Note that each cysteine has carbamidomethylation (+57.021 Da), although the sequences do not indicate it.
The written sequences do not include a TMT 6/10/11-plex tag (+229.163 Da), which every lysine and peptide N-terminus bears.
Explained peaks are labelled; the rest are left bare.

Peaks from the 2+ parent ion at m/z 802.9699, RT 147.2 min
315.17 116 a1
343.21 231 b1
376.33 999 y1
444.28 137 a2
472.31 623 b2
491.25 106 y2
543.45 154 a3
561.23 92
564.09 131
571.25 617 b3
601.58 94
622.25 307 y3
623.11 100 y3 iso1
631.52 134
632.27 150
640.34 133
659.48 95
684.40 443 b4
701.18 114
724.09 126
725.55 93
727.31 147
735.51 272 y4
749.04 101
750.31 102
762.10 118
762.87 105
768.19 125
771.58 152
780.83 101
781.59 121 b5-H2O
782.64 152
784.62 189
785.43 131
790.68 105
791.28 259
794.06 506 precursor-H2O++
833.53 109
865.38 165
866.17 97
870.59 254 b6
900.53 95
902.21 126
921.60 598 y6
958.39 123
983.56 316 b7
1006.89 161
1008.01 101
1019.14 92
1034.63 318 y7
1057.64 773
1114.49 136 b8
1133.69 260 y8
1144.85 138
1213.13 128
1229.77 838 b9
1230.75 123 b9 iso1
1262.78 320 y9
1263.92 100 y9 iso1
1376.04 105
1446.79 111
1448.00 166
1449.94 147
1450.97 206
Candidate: LEVIDAIMDK
P(correct): 99%
Mods: only the fixed ones | Formula: C66[13C]8H127N13[15N]2O21S | Monoisotopic mass: 1603.9261 Da | Cleavages seen: 8 of 9 | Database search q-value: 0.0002 | Protein: Uncharacterized protein (PAPYR_6587, A0ABQ8UER5) | Protein positions: 662-671 | Protein's organism: Paratrimastix pyriformis | Stretches of unproven order: D5-A6

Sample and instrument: Species sampled: Paratrimastix pyriformis. Recorded for this sample: material: cells; tmt channels: differential centrifugation subcellular fractions (LOPIT). The peptides result from digestion with trypsin. Mass spectrometer: Orbitrap Fusion. Fragmentation method: CID. MS2 resolution: low (0.5 m/z tolerance).